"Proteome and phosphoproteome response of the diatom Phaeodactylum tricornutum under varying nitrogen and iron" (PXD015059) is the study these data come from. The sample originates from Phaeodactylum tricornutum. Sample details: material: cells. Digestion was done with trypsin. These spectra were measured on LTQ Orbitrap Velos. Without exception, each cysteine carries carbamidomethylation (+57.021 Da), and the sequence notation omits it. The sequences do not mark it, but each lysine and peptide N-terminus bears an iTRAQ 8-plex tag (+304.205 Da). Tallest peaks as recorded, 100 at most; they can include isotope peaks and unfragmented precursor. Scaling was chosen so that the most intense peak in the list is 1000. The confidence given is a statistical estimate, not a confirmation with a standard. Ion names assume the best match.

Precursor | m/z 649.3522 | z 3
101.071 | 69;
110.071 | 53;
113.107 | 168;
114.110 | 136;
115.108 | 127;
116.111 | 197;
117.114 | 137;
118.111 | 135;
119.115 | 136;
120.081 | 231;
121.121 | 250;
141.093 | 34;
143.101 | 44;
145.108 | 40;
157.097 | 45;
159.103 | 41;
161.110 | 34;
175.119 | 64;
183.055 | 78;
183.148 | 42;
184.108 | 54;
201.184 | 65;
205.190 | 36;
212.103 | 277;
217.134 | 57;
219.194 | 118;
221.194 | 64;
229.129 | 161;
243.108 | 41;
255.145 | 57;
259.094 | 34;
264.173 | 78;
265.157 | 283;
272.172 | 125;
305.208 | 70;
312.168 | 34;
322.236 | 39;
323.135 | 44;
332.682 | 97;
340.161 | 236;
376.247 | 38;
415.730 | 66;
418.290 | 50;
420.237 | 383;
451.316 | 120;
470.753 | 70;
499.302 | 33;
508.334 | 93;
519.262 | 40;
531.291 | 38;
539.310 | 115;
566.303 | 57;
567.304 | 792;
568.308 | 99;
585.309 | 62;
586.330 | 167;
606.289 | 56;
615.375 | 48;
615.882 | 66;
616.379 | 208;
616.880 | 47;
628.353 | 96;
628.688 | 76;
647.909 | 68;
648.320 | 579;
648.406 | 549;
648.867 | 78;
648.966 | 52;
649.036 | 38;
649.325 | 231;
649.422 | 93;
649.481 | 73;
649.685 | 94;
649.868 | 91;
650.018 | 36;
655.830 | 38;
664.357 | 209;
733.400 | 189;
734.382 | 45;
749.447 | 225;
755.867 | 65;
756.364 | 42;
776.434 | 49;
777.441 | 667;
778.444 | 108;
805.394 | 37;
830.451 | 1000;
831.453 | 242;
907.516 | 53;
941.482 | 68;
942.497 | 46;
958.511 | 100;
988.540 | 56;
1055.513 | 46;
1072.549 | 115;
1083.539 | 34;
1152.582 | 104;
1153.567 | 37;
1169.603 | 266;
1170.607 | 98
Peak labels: y1 +R (175.12) | y2 +P (272.17) | y4 +NL (499.30) | y5 +S (586.33) | y6 +F (733.40) | y7 +P (830.45) | y7²⁺ (415.73) | y8 +Q (958.51) | y9 +N (1072.55) | y10 +P (1169.60) | y10²⁺ (585.31) | b1 +D (420.24) | b2 +F (567.30) | b3 +P (664.36) | b4 +L (777.44) | b6 +PN (988.54) | y2-NH3 (255.15) | y8-NH3 (941.48) | y8-H2O²⁺ (470.75) | y9-NH3 (1055.51) | y10-NH3 (1152.58) | a2 (539.31) | a4 (749.45) | internal-PN-CO (184.11) | internal-PN (212.10) | internal-NQ (243.11) | internal-PNQ (340.16) | imm. Q (101.07) | tag reporter (113.11) | tag reporter (114.11) | tag reporter (115.11) | tag reporter (116.11) | tag reporter (117.11) | tag reporter (118.11) | tag reporter (119.12) | tag reporter (121.12) | b2 iso1 (568.31) | b4 iso1 (778.44) | y7 iso1 (831.45) | y10 iso1 (1170.61)
Plausible peptides:
1. DFPLPNQPFSNLPR [0.99]
Error: -0.9 ppm
Bonds covered: 12 of 13
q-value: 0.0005